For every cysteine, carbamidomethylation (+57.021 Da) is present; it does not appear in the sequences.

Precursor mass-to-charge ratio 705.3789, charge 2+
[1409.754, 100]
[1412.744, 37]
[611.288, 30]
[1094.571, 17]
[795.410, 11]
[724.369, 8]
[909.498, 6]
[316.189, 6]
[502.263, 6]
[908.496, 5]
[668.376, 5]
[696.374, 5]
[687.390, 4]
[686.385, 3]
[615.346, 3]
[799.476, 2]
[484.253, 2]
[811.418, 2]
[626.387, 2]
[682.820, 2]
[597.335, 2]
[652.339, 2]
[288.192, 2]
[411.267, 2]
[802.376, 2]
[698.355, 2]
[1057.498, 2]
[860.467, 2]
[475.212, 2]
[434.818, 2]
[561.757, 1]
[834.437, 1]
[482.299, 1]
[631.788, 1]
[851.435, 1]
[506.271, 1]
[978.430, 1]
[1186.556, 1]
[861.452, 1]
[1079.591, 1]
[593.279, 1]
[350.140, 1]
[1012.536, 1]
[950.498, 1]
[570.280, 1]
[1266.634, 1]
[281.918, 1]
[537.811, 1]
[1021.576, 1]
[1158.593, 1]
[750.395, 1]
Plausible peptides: {"TK(hib)WLAIPDHSR": 0.90}
PTMs: hydroxyisobutyrylation on K2
Molecular formula: C64H100N18O18
Monoisotopic mass: 1408.7463 Da
Precursor mass error: -2.2 ppm
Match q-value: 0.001
Precursor neutral mass: 1408.743 Da
Residues the ladder does not order: T1-K2, P7-D8, H9-R11
Labelled peaks: 288.192 (a2); 316.189 (b2); 484.253 (b3-H2O); 502.263 (b3); 506.271 (b8++); 593.279 (y5-H2O); 597.335 (b4-H2O); 611.288 (y5); 615.346 (b4); 668.376 (b5-H2O); 686.385 (b5); 696.374 (precursor-H2O++); 724.369 (y6); 795.410 (y7); 799.476 (b6); 908.496 (y8); 1094.571 (y9); 1409.754 (precursor)

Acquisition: organism=Mus musculus. Sample conditions: material: kidney. Digestion enzyme: trypsin. Acquired on timsTOF Pro. Note that fragments of known charge are reported as if singly charged.